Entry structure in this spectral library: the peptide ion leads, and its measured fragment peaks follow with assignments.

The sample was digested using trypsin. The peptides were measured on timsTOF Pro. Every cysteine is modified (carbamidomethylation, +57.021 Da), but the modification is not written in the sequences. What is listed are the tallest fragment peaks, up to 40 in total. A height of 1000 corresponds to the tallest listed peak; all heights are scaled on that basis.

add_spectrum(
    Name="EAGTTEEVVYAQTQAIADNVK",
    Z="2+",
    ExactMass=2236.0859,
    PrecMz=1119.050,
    mz=[424.183, 475.250, 546.286, 571.234, 589.246, 659.372, 700.278, 718.286, 730.409, 771.339, 799.348, 817.355, 858.466, 880.404, 898.414, 916.423, 920.423, 959.515, 1079.493, 1087.567, 1101.520, 1110.039, 1121.005, 1150.522, 1158.608, 1320.727, 1321.670, 1420.744, 1738.878, 1944.947, 2033.962, 2036.010, 2092.013, 2121.946, 2202.051, 2208.034, 2219.079, 2235.988, 2236.866, 2237.086],
    intensity=[14, 27, 116, 21, 19, 35, 52, 63, 39, 18, 67, 68, 26, 15, 45, 128, 13, 31, 25, 59, 25, 83, 29, 14, 65, 14, 105, 50, 28, 14, 17, 29, 16, 34, 22, 15, 103, 150, 30, 1000],
    annotation=["", "y4", "y5", "b6-H2O", "b6", "y6", "b7-H2O", "b7", "y7", "", "b8-H2O", "b8", "y8", "", "b9-H2O", "b9", "", "y9", "b10", "y10", "", "p-H2O^2", "", "b11", "y11", "", "y12", "y13", "", "", "", "", "", "", "", "", "", "", "", "p"]
)
Probability: 99%